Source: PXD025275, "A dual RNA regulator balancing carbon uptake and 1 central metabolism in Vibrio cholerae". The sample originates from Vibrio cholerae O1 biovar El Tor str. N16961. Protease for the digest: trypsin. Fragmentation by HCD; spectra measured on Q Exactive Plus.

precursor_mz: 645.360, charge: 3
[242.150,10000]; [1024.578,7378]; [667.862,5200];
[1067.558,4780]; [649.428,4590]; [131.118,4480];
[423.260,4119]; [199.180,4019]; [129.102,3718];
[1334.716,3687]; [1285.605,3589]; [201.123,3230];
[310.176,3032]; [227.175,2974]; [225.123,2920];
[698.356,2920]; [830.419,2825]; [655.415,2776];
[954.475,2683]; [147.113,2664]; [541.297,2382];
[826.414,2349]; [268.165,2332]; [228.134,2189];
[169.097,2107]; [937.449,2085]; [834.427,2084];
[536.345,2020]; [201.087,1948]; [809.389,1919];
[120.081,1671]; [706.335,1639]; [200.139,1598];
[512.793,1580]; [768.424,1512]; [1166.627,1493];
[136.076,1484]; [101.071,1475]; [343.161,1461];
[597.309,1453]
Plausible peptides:
1) IQVTGTPAVLQQTANQHK 90%
Chemical formula: C83H140N26O27; Organism: Vibrio cholerae; Order not shown by the fragments: I1-Q2, V3-T6, P7-A8, A14-H17
Assigned peaks: 147.113 [y1 +K], 597.309 [y5], 698.356 [y6 +T], 826.414 [y7 +Q], 954.475 [y8 +Q], 1067.558 [y9 +L], 1166.627 [y10 +V], 1334.716 [y12 +PA], 667.862 [y12^2], 242.150 [b2 +IQ], 768.424 [b8], 129.102 [y1-H2O], 809.389 [y7-NH3], 937.449 [y8-NH3], 225.123 [b2-NH3], 268.165 [internal PAV], 101.071 [immonium Q]